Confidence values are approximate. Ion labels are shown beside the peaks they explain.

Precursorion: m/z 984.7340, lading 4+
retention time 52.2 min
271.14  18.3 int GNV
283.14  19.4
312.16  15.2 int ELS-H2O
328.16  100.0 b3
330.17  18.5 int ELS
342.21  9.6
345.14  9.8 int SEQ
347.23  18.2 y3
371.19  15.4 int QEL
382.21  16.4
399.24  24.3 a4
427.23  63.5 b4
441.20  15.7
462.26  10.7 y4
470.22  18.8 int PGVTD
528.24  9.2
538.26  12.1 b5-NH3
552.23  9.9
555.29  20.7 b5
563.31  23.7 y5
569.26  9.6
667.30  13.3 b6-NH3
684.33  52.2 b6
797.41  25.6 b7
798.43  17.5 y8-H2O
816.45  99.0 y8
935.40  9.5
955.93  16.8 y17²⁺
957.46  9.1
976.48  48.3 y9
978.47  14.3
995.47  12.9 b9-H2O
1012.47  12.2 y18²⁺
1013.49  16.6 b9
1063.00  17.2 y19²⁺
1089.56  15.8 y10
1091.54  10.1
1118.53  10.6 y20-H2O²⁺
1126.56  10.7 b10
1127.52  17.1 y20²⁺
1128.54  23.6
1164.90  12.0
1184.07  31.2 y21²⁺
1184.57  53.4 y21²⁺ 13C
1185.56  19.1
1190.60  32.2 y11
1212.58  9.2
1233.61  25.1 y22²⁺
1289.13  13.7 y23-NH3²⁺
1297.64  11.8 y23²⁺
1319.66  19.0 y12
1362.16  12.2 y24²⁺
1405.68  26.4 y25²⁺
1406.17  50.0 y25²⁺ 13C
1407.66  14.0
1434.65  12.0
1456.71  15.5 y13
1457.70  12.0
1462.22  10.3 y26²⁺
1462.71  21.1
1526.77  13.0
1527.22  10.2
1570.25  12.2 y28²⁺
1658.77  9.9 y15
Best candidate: (+57.02)-VGNVQELSELSEQVLETLHDAMHETLC(+57.02)PGVTDISK
Confidence in the match: moderate, 75%
Other candidates: anything else [very low, 25%]

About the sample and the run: Sampled organism(s): Sus scrofa domesticus. Decellularized porcine heart extracellular matrix (HEM) hydrogel, used as a scaffold for engineered human cardiac tissues, was profiled by bottom-up proteomics. The design tests reproducibility across production batches from one donor (A#1–A#3) and across different donor hearts (A, B, C). Digestion of the proteins employed trypsin. Tandem mass spectra were obtained on Q Exactive HF by means of HCD fragmentation.